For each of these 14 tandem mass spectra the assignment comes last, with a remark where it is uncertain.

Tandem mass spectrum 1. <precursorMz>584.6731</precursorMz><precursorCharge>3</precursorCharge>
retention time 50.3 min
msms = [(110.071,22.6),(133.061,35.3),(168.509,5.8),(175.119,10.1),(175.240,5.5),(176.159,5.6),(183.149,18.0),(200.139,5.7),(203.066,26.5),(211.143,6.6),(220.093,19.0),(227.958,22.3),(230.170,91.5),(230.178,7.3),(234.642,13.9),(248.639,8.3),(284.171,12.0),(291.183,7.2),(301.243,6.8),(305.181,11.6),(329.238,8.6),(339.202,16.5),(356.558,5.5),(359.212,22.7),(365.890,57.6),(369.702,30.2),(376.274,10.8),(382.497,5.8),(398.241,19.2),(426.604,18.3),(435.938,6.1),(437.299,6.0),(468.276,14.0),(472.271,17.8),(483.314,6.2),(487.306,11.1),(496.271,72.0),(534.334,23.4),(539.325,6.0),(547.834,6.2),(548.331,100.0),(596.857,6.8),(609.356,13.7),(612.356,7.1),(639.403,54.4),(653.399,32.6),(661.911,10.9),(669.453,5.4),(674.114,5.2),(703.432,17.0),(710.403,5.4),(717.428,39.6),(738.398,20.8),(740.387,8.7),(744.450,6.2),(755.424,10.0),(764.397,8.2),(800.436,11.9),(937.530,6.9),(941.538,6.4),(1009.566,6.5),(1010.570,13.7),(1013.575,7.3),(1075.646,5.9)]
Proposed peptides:
#1 [TMT6plex]-EHLEK[TMT6plex]PIQVSN - secure
Theoretical neutral mass: 1750.9983 Da; Matched intensity: 56%
Ion assignments:
110.071 → imm. H
133.061 → y1
183.149 → int(PI-28)
203.066 → y2-17
211.143 → int(PI)
220.093 → y2
230.170 → tag ion
248.639 → b2^2
305.181 → b3^2
339.202 → int(PIQ)
359.212 → b1
369.702 → b4^2
468.276 → a2
487.306 → int(EK[TMT6plex])
496.271 → b2
539.325 → b5-18^2
548.331 → b5^2
596.857 → b6^2
609.356 → b3
653.399 → b7^2
710.403 → a4
717.428 → b8^2
738.398 → b4

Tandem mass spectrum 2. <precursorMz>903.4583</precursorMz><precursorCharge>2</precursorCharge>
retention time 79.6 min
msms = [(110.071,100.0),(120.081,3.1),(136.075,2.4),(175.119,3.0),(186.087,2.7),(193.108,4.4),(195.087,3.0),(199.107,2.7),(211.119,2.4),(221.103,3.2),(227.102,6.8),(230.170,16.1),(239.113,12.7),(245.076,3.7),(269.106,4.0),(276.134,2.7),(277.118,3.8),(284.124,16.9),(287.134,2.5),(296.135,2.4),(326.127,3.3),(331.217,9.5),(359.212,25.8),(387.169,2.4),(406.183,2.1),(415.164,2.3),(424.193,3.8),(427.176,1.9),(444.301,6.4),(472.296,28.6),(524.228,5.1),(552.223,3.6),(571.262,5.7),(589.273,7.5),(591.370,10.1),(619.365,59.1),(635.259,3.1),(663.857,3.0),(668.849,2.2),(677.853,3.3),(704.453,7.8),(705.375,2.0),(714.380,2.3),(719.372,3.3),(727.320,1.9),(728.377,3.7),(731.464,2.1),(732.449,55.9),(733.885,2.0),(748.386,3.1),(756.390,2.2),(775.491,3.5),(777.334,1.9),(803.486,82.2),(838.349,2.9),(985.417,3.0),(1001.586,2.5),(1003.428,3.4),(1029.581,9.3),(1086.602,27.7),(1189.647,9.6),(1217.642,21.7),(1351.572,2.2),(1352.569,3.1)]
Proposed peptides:
#1 [TMT6plex]-ELFIAPEGMHTGQF - secure
Theoretical neutral mass: 1804.9021 Da; Matched intensity: 91%
Ion assignments:
110.071 → imm. H
120.081 → imm. F
186.087 → int(GQ)
199.107 → int(PE-28)
211.119 → int(HT-28)
221.103 → int(HT-18)
227.102 → int(PE)
230.170 → tag ion
239.113 → int(HT)
269.106 → int(MH)
276.134 → y2-18
277.118 → y2-17
284.124 → int(PEG)
287.134 → int(TGQ)
296.135 → int(HTG)
326.127 → int(GMH)
331.217 → a1
359.212 → b1
415.164 → int(PEGM)
424.193 → int(HTGQ)
427.176 → int(GMHT)
444.301 → a2
472.296 → b2
552.223 → int(PEGMH)
571.262 → y5-18
589.273 → y5
591.370 → a3
619.365 → b3
668.849 → b10-18^2
677.853 → b10^2
704.453 → a4
719.372 → b11-18^2
728.377 → b11^2
732.449 → b4
775.491 → a5
777.334 → y7
803.486 → b5
985.417 → y9-18
1001.586 → a7
1003.428 → y9
1029.581 → b7
1086.602 → b8
1189.647 → a9
1217.642 → b9

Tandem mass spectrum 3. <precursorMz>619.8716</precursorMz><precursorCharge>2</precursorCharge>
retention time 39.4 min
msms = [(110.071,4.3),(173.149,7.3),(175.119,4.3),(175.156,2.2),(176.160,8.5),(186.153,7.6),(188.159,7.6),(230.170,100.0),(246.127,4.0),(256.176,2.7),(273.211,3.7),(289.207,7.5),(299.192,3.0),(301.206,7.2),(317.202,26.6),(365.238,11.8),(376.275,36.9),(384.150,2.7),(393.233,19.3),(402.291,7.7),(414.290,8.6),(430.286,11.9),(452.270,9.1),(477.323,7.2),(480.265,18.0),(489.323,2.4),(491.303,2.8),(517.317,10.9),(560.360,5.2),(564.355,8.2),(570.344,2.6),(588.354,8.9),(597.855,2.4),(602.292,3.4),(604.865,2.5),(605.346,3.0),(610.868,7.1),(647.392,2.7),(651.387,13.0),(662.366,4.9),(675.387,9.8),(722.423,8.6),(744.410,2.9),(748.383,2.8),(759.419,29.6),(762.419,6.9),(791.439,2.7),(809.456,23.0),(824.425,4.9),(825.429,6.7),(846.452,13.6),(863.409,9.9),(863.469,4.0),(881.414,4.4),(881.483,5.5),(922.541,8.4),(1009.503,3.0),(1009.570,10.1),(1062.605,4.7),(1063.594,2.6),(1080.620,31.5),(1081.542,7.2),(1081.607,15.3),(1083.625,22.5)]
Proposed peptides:
#1 [TMT6plex]-SISASSTK[TMT6plex] - secure
Theoretical neutral mass: 1237.7284 Da; Matched intensity: 50%; Source protein: MAP/microtubule affinity-regulating kinase 3 (par-1, A1ZBL9); Position in protein: 609-616
Ion assignments:
230.170 → tag ion
289.207 → a1
317.202 → b1
376.275 → y1
402.291 → a2
430.286 → b2
477.323 → y2
489.323 → a3
517.317 → b3
560.360 → a4
564.355 → y3
570.344 → b4-18
588.354 → b4
610.868 → parent-18^2
647.392 → a5
651.387 → y4
675.387 → b5
722.423 → y5
744.410 → b6-18
762.419 → b6
791.439 → y6-18
809.456 → y6
863.469 → b7
922.541 → y7

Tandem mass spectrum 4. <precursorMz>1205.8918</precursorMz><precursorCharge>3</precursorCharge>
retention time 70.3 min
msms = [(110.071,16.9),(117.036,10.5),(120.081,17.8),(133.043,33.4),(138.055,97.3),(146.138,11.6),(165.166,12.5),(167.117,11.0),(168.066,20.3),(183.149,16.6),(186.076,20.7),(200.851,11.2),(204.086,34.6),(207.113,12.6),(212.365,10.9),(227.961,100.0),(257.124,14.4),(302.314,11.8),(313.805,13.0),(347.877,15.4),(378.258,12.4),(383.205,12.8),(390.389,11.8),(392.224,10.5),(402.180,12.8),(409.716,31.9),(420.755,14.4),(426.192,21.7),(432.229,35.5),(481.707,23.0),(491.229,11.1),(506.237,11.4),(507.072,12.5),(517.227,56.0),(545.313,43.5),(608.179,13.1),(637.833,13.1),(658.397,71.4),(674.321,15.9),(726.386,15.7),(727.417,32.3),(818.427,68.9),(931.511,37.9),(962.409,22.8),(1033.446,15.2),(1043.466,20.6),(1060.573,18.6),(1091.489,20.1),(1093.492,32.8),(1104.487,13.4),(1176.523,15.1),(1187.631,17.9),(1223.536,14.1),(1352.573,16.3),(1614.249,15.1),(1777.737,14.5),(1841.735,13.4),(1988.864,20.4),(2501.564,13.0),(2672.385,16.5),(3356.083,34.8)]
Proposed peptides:
#1 [TMT6plex]-SDIIC[Carbamidomethyl]LQQSC[Carbamidomethyl]PPPIAGC[Carbamidomethyl]HEEPISGFC[Carbamidomethyl]C[Carbamidomethyl]PR via the M+1 peak - probable
Theoretical neutral mass: 3613.6447 Da; Matched intensity: 29%; Source protein: Tenectin isoform 1 (tnc, D0UGE6); Position in protein: 2692-2720
Ion assignments:
110.071 → imm. H
120.081 → imm. F
133.043 → imm. C(cam)
402.180 → int(C[Carbamidomethyl]LQ)
432.229 → b2
545.313 → b3
658.397 → b4
818.427 → b5
931.511 → b6
1033.446 → y18-18^2
1093.492 → y9
1187.631 → b8

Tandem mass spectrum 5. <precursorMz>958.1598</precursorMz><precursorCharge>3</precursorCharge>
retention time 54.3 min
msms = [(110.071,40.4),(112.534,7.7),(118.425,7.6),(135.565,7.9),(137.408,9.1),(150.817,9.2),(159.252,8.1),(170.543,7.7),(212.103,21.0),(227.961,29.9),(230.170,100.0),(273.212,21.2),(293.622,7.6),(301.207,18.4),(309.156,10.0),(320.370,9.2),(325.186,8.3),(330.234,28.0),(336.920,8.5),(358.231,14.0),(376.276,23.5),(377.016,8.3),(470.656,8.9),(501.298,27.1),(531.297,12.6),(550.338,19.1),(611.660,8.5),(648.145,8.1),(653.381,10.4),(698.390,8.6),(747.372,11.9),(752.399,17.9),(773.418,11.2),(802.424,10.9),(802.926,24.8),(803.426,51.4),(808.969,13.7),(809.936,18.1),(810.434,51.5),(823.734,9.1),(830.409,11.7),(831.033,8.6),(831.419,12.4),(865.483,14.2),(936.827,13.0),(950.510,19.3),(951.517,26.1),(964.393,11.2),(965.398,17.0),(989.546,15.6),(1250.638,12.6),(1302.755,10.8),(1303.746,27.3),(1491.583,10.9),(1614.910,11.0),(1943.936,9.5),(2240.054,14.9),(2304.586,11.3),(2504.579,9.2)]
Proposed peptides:
#1 [TMT6plex]-ATEESM[Oxidation]PPNQTHPNLLISDSSK[TMT6plex] via the M+2 peak - favoured
#2 [TMT6plex]-ATEESMP[Oxidation]PNQTHPNLLISDSSK[TMT6plex] via the M+2 peak - outside chance
#3 [TMT6plex]-ATEESMPP[Oxidation]NQTHPNLLISDSSK[TMT6plex] via the M+2 peak - outside chance
Source protein: Eukaryotic translation initiation factor 4G1, isoform B (eIF4G1, A8DZ29); Position in protein: 626-647
Ion assignments, assuming the first:
110.071 → imm. H
230.170 → tag ion
273.212 → a1
301.207 → b1
376.276 → y1
531.297 → b3
550.338 → y3
747.372 → b5
752.399 → y5
830.409 → b6-64
831.419 → b6-64 13C
865.483 → y6
1302.755 → y10

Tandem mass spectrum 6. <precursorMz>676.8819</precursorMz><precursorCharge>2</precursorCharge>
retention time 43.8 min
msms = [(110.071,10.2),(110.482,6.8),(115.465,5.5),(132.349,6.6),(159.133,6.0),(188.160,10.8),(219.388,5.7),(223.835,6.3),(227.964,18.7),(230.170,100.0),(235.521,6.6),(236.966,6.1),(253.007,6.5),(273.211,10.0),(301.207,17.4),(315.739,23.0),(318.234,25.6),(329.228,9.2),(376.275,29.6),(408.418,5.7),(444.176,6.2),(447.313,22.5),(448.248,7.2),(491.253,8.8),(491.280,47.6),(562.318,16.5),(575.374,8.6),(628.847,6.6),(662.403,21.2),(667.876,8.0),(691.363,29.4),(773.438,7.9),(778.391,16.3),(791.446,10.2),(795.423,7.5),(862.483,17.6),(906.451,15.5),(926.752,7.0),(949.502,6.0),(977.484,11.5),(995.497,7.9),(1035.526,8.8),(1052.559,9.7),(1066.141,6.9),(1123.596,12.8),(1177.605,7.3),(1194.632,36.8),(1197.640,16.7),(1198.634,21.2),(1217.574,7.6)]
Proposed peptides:
#1 [TMT6plex]-AW[Trp->Kynurenin]AESQAK[TMT6plex] - probable
Theoretical neutral mass: 1351.7502 Da; Matched intensity: 56%; Source protein: Reduction of Rh1, isoform A (roh, Q0E8X7); Position in protein: 69-76
Ion assignments:
230.170 → tag ion
273.211 → a1
301.207 → b1
376.275 → y1
447.313 → y2
491.280 → b2
562.318 → b3
575.374 → y3
662.403 → y4
667.876 → parent-18^2
691.363 → b4
773.438 → y5-18
778.391 → b5
791.446 → y5
862.483 → y6
906.451 → b6
977.484 → b7
1035.526 → y7-17
1052.559 → y7

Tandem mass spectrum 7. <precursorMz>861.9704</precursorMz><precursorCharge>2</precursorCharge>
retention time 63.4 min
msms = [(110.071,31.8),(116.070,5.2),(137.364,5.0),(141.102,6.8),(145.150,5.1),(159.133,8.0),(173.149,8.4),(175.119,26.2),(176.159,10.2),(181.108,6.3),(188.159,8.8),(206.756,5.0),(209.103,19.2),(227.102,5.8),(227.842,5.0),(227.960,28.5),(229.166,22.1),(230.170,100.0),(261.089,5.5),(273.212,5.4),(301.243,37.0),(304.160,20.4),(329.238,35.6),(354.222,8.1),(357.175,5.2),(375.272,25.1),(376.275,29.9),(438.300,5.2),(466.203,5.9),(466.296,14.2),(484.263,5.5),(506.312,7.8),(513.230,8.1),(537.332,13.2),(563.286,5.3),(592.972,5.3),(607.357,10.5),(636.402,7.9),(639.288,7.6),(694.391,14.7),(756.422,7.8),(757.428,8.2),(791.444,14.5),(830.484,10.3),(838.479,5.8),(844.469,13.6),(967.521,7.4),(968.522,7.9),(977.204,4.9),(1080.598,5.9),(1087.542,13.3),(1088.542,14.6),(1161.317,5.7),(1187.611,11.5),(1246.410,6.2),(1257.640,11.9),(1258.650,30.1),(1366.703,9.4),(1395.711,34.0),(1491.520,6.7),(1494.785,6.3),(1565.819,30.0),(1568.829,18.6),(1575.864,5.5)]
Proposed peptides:
#1 [TMT6plex]-VHAVAMEILPEER - secure
Theoretical neutral mass: 1721.9337 Da; Matched intensity: 43%; Source protein: Stem cell tumor, isoform B (stet, Q9W0E9); Position in protein: 195-207
Ion assignments:
110.071 → imm. H
175.119 → y1
230.170 → tag ion
301.243 → a1
304.160 → y2
329.238 → b1
438.300 → a2
466.296 → b2
484.263 → b7^2
513.230 → y4-17
537.332 → b3
636.402 → b4
756.422 → y6
838.479 → b6
967.521 → b7
968.522 → b7 13C
1080.598 → b8
1087.542 → y9
1088.542 → y9 13C
1257.640 → y11

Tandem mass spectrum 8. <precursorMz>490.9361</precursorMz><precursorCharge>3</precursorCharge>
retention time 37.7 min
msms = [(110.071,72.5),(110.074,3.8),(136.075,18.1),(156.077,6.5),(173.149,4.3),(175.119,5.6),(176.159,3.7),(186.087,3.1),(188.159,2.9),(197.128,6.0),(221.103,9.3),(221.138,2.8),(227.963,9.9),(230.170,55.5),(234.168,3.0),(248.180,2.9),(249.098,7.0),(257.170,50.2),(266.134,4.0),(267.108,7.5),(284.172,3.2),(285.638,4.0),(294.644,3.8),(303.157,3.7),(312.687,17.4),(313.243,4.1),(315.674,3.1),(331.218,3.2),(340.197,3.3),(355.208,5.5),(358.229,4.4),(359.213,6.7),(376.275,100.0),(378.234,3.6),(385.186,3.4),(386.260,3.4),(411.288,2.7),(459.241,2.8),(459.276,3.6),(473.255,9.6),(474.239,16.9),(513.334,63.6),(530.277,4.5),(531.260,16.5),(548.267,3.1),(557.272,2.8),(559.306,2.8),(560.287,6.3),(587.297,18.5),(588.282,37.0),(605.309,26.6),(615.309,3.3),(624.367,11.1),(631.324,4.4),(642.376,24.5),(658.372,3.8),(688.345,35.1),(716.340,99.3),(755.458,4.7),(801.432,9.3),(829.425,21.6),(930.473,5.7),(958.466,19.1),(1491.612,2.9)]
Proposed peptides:
#1 [TMT6plex]-Q[Deamidated]DGGQLEHK[TMT6plex] - favoured
Ion assignments:
110.071 → imm. H
186.087 → int(GQ)
230.170 → tag ion
249.098 → int(EH-18)
257.170 → y2^2
267.108 → int(EH)
312.687 → y3-18^2
331.218 → a1
359.213 → b1
376.275 → y1
378.234 → y4^2
474.239 → b2
513.334 → y2
531.260 → b3
548.267 → b8^2
560.287 → a4
588.282 → b4
624.367 → y3-18
642.376 → y3
688.345 → a5
716.340 → b5
755.458 → y4
801.432 → a6
829.425 → b6
930.473 → a7
958.466 → b7

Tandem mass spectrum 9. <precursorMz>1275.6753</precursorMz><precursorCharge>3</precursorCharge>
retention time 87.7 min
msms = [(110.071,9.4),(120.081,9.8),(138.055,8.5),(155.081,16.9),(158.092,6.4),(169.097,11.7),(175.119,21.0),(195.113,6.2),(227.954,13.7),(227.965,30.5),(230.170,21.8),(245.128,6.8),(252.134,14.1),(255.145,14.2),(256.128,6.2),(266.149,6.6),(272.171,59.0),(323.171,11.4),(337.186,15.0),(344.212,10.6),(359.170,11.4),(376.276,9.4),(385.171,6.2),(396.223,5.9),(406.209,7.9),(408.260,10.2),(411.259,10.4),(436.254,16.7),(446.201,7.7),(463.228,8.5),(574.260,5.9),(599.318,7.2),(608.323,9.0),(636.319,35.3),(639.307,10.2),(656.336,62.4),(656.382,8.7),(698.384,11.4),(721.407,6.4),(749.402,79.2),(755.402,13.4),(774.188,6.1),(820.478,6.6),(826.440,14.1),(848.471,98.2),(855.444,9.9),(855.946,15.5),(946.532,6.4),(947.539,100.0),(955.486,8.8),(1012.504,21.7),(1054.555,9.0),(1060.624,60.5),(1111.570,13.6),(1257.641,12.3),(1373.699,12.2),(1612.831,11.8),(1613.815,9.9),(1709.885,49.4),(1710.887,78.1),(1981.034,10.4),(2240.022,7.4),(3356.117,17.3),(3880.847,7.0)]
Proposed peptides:
#1 [TMT6plex]-NYEIVVLPFNSQGPGPATPPAAVYVGEAVPTGEPR via the M+2 peak - probable
Theoretical neutral mass: 3821.9831 Da; Matched intensity: 82%
Ion assignments:
120.081 → imm. F
155.081 → int(GP)
158.092 → y1-17
169.097 → int(PA)
175.119 → y1
195.113 → int(PP)
230.170 → tag ion
245.128 → int(PF)
252.134 → int(PGP)
255.145 → y2-17
256.128 → int(PTG)
266.149 → int(PPA)
272.171 → y2
323.171 → int(PGPA)
337.186 → int(PPAA)
344.212 → b1
359.170 → int(PFN)
385.171 → int(PTGE)
436.254 → int(PPAAV)
446.201 → int(PFNS)
574.260 → int(PFNSQ)
599.318 → int(PPAAVY)
608.323 → a3
636.319 → b3
639.307 → y6-17
656.336 → y6
721.407 → a4
749.402 → b4
755.402 → y7
820.478 → a5
826.440 → y8
848.471 → b5
855.444 → y17^2
855.946 → y17^2 13C
947.539 → b6
955.486 → y9
1012.504 → y10
1060.624 → b7
1111.570 → y11
1373.699 → y13
1612.831 → y16
1709.885 → y17
1710.887 → y17 13C

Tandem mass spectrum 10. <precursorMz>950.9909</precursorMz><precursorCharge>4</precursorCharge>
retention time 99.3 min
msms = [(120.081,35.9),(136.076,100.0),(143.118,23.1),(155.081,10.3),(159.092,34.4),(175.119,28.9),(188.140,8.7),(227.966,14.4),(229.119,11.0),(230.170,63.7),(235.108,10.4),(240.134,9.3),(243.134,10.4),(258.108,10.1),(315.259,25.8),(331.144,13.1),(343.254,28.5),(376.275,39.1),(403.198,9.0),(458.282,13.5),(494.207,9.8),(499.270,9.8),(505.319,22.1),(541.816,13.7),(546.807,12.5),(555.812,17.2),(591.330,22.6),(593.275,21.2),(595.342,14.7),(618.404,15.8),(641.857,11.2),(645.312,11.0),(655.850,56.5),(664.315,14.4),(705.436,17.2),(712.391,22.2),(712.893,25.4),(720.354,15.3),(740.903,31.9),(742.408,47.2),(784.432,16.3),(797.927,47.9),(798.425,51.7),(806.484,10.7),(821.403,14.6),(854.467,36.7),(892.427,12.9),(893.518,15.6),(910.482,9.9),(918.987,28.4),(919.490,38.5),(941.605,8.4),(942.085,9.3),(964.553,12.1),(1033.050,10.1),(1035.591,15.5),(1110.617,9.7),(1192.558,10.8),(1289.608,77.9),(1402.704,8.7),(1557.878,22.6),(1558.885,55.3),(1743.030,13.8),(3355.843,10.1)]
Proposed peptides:
#1 [TMT6plex]-LDHFPGTIAELGNIEVEYAVLPGWQTSTEEVR via the M+1 peak - secure
Theoretical neutral mass: 3798.9308 Da; Matched intensity: 69%
Ion assignments:
120.081 → imm. F
136.076 → imm. Y
155.081 → int(PG)
159.092 → imm. W
175.119 → y1
229.119 → int(EV)
230.170 → tag ion
235.108 → int(YA)
243.134 → int(EL)
315.259 → a1
343.254 → b1
403.198 → int(FPGT)
458.282 → b2
499.270 → b7^2
546.807 → b8-18^2
555.812 → b8^2
591.330 → b9^2
595.342 → b3
645.312 → y11^2
655.850 → b10^2
712.391 → b11^2
712.893 → b11^2 13C
720.354 → y6
740.903 → b12^2
742.408 → b4
797.927 → b13^2
798.425 → b13^2 13C
821.403 → y7
854.467 → b14^2
910.482 → b15-17^2
918.987 → b15^2
919.490 → b15^2 13C
1033.050 → b17^2
1110.617 → b8
1192.558 → y10
1289.608 → y11
1402.704 → y12

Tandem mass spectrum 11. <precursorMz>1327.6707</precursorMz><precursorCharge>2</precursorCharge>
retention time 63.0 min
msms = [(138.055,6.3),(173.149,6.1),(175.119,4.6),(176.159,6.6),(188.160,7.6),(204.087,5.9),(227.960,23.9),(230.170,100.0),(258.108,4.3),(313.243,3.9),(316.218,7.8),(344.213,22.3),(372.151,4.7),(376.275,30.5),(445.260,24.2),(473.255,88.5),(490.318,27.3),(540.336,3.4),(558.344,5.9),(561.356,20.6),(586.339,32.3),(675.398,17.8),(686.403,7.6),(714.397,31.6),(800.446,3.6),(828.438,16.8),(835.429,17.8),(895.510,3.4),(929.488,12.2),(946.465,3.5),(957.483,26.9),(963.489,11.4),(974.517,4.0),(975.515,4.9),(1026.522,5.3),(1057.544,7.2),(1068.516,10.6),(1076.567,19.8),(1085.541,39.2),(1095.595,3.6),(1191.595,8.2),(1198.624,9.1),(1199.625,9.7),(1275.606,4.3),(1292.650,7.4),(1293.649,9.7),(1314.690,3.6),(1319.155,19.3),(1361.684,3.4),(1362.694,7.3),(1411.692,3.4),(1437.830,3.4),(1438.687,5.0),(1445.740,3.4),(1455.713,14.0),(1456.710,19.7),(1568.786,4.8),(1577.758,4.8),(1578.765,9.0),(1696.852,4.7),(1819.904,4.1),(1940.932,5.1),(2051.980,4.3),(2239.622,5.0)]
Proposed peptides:
#1 [TMT6plex]-NEIQNEQIYTDLQC[Carbamidomethyl]NANK[TMT6plex] via the M+1 peak - secure
Theoretical neutral mass: 2652.3219 Da; Matched intensity: 83%
Ion assignments:
230.170 → tag ion
258.108 → int(EQ)
316.218 → a1
344.213 → b1
372.151 → int(QNE)
376.275 → y1
445.260 → a2
473.255 → b2
490.318 → y2
558.344 → a3
561.356 → y3
586.339 → b3
675.398 → y4
686.403 → a4
714.397 → b4
800.446 → a5
828.438 → b5
835.429 → y5
929.488 → a6
946.465 → y6-17
957.483 → b6
963.489 → y6
1057.544 → a7
1068.516 → b7-17
1076.567 → y7
1085.541 → b7
1191.595 → y8
1198.624 → b8
1199.625 → b8 13C
1292.650 → y9
1293.649 → y9 13C
1361.684 → b9
1362.694 → b9 13C
1438.687 → y10-17
1455.713 → y10
1456.710 → y10 13C
1568.786 → y11
1577.758 → b11
1578.765 → b11 13C
1696.852 → y12

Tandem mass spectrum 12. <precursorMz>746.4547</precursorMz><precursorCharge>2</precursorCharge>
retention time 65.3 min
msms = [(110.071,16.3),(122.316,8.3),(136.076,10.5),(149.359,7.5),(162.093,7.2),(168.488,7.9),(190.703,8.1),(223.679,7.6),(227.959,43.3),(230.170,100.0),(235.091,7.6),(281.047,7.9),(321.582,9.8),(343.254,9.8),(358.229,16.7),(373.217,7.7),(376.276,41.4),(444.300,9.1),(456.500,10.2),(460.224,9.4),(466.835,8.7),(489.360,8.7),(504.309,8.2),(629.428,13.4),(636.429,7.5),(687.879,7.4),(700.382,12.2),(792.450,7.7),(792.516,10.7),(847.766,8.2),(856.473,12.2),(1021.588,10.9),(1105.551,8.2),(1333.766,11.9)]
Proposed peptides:
#1 [TMT6plex]-QINN[Deamidated]GVFIK[TMT6plex] - probable
Theoretical neutral mass: 1490.8863 Da; Matched intensity: 46%; Source protein: Large ribosomal subunit protein uL30 (RpL7, P32100); Position in protein: 119-127
Ion assignments:
230.170 → tag ion
358.229 → b1
376.276 → y1
489.360 → y2
636.429 → y3
700.382 → b4
792.516 → y5
856.473 → b6
1021.588 → y7

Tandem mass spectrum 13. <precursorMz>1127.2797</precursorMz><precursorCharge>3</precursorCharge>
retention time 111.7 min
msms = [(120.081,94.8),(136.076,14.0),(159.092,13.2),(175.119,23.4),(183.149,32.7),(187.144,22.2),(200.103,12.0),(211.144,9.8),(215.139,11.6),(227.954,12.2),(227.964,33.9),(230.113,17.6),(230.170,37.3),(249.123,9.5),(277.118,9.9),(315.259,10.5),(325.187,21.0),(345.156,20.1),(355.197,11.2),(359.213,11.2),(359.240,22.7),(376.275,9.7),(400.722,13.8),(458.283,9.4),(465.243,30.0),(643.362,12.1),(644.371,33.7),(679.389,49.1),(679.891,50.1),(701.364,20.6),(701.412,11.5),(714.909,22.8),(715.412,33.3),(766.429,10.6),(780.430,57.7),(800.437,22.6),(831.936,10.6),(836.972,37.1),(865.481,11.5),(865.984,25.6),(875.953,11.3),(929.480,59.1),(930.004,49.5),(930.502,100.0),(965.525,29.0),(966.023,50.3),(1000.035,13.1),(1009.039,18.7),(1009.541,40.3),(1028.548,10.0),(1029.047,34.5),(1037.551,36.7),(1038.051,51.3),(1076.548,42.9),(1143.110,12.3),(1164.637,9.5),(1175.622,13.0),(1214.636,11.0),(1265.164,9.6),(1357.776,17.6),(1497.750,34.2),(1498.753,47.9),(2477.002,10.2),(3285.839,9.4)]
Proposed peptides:
#1 [TMT6plex]-IANDK[TMT6plex]ELDAMLGEASGPINFTQLLTLF - probable
Theoretical neutral mass: 3378.8151 Da; Matched intensity: 54%; Source protein: Myosin regulatory light chain 2 (Mlc2, P18432); Position in protein: 110-136
Ion assignments:
120.081 → imm. F
230.170 → tag ion
315.259 → a1
325.187 → int(PIN)
355.197 → int(SGPI)
643.362 → b4
679.389 → b8^2
679.891 → b8^2 13C
701.364 → int(PINFTQ)
714.909 → b9^2
715.412 → b9^2 13C
780.430 → b10^2
836.972 → b11^2
865.481 → b12^2
930.004 → b13^2
930.502 → b13^2 13C
965.525 → b14^2
966.023 → b14^2 13C
1000.035 → b15-18^2
1009.039 → b15^2
1009.541 → b15^2 13C
1028.548 → b16-18^2
1037.551 → b16^2
1038.051 → b16^2 13C
1357.776 → b8

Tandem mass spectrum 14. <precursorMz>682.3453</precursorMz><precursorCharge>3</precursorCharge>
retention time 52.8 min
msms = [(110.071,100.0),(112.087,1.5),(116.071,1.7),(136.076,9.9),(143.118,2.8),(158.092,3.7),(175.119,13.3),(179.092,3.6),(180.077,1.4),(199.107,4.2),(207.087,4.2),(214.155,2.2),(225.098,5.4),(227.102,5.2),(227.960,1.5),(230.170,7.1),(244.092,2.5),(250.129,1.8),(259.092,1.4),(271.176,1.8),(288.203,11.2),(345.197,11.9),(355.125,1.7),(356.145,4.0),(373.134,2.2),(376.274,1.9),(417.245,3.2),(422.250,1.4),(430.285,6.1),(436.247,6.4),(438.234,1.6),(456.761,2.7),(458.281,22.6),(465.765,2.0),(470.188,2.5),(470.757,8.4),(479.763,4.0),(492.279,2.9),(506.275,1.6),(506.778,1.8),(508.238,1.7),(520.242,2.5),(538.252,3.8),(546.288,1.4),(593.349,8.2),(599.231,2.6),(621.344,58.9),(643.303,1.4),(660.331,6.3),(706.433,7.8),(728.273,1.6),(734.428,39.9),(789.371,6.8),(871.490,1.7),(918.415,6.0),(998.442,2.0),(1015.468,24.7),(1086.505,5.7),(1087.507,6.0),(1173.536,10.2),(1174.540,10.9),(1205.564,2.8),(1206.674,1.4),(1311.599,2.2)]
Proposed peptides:
#1 [TMT6plex]-DIYIHSAPEENEELR via the M+1 peak - secure
Theoretical neutral mass: 2043.0112 Da; Matched intensity: 92%; Source protein: LD19715p (TwdlF, Q9VMZ5); Position in protein: 142-156
Ion assignments:
110.071 → imm. H
112.087 → imm. R-17
136.076 → imm. Y
158.092 → y1-17
175.119 → y1
199.107 → int(PE-28)
207.087 → int(HS-18)
225.098 → int(HS)
227.102 → int(PE)
230.170 → tag ion
244.092 → int(EN)
259.092 → int(EE)
271.176 → y2-17
288.203 → y2
345.197 → b1
355.125 → int(EEN-18)
356.145 → int(PEE)
373.134 → int(EEN)
417.245 → y3
430.285 → a2
436.247 → b5^2
458.281 → b2
470.188 → int(PEEN)
470.757 → b6-18^2
479.763 → b6^2
506.275 → b7-18^2
506.778 → b7-18^2 13C
508.238 → y8^2
546.288 → y4
593.349 → a3
599.231 → int(PEENE)
621.344 → b3
643.303 → y5-17
660.331 → y5
706.433 → a4
728.273 → int(PEENEE)
734.428 → b4
789.371 → y6
871.490 → b5
918.415 → y7
998.442 → y8-17
1015.468 → y8
1086.505 → y9
1087.507 → y9 13C
1173.536 → y10
1174.540 → y10 13C

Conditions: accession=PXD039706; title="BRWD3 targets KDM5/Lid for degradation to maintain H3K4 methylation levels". Organism of origin: Drosophila melanogaster. The sample: material: embryos; time: 18-24 h after egg laying; extract: anti-HA immunoprecipitation; mixed conditions: BRWD3-HA IP and Oregon-R control IP, 3 replicates each. Digested with trypsin. Fragmentation was carried out by HCD, with Orbitrap Fusion as the instrument.